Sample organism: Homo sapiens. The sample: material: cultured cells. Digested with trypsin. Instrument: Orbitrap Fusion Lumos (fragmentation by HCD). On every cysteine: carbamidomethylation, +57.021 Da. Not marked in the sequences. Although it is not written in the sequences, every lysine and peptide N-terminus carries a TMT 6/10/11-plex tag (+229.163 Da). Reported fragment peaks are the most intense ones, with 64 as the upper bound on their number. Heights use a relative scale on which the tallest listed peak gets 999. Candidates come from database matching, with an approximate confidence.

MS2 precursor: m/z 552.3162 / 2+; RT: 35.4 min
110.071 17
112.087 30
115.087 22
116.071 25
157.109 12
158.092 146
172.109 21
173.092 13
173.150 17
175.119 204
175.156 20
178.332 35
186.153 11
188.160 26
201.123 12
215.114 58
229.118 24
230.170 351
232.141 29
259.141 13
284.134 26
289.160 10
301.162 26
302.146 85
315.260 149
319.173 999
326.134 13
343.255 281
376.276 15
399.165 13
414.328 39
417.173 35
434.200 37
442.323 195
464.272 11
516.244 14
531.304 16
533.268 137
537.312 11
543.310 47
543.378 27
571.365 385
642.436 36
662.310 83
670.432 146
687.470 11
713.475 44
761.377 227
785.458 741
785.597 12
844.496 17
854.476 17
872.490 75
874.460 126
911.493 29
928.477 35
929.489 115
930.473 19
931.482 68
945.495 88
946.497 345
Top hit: LVEVDSGR
Confidence: near certain
Modifications: only the fixed ones
Mass error: -0.6 ppm
Matched intensity: 79%
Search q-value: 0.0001
Source protein: Lamin-B1 (LMNB1, P20700)
Observed mass: 1102.618 Da
Order not fixed by the main ion series: none
Annotated peaks: 175.119 y1, 232.141 y2, 319.173 y3, 434.200 y4, 533.268 y5, 662.310 y6, 761.377 y7, 343.255 b1, 442.323 b2, 571.365 b3, 670.432 b4, 785.458 b5, 872.490 b6, 157.109 y1-H2O, 158.092 y1-NH3, 215.114 y2-NH3, 301.162 y3-H2O, 302.146 y3-NH3, 417.173 y4-NH3, 516.244 y5-NH3, 854.476 b6-H2O, 315.260 a1, 414.328 a2, 642.436 a4, 844.496 a6, 543.310 precursor-H2O++, 201.123 int. VE-CO, 229.118 int. VE, 112.087 immonium R-NH3, 230.170 tag ion